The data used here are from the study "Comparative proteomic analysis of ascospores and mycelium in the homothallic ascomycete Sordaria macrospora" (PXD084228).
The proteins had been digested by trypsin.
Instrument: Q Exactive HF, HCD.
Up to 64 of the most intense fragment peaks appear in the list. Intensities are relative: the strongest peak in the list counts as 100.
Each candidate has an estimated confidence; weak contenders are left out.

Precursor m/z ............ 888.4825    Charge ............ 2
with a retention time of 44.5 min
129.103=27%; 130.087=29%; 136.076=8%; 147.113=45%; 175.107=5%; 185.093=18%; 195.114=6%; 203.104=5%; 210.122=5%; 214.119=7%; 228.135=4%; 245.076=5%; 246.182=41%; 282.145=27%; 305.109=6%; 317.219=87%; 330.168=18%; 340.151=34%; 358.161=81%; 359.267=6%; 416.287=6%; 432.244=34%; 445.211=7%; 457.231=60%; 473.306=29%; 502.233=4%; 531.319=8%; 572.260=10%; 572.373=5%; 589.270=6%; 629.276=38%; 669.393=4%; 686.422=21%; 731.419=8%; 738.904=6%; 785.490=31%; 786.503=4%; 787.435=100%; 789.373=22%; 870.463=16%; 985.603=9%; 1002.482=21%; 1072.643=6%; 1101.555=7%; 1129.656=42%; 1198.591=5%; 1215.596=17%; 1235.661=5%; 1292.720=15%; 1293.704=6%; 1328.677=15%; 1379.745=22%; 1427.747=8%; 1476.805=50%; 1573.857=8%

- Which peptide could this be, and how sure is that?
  {"TTPPSYGSTVVNVGGIVK": 0.99}

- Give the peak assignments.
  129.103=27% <y1-H2O>; 130.087=29% <y1-NH3>; 136.076=8% <imm(Y)>; 147.113=45% <y1>; 175.107=5% <a2>; 185.093=18% <b2-H2O>; 195.114=6% <internal PP>; 203.104=5% <b2>; 210.122=5% <n/a>; 214.119=7% <internal VN>; 228.135=4% <internal GGI>; 245.076=5% <n/a>; 246.182=41% <y2>; 282.145=27% <b3-H2O>; 305.109=6% <n/a>; 317.219=87% <n/a>; 330.168=18% <n/a>; 340.151=34% <n/a>; 358.161=81% <n/a>; 359.267=6% <y3>; 416.287=6% <y4>; 432.244=34% <n/a>; 445.211=7% <internal PPSY>; 457.231=60% <n/a>; 473.306=29% <y5>; 502.233=4% <internal PPSYG>; 531.319=8% <n/a>; 572.260=10% <n/a>; 572.373=5% <y6>; 589.270=6% <n/a>; 629.276=38% <n/a>; 669.393=4% <y7-NH3>; 686.422=21% <y7>; 731.419=8% <n/a>; 738.904=6% <y15++>; 785.490=31% <y8>; 786.503=4% <n/a>; 787.435=100% <y16++>; 789.373=22% <n/a>; 870.463=16% <n/a>; 985.603=9% <y10>; 1002.482=21% <n/a>; 1072.643=6% <y11>; 1101.555=7% <n/a>; 1129.656=42% <y12>; 1198.591=5% <n/a>; 1215.596=17% <n/a>; 1235.661=5% <n/a>; 1292.720=15% <y13>; 1293.704=6% <n/a>; 1328.677=15% <n/a>; 1379.745=22% <y14>; 1427.747=8% <n/a>; 1476.805=50% <y15>; 1573.857=8% <y16>

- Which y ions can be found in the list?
  y1, y2, y3, y4, y5, y6, y7, y8, y10, y11, y12, y13, y14, y15 and y16.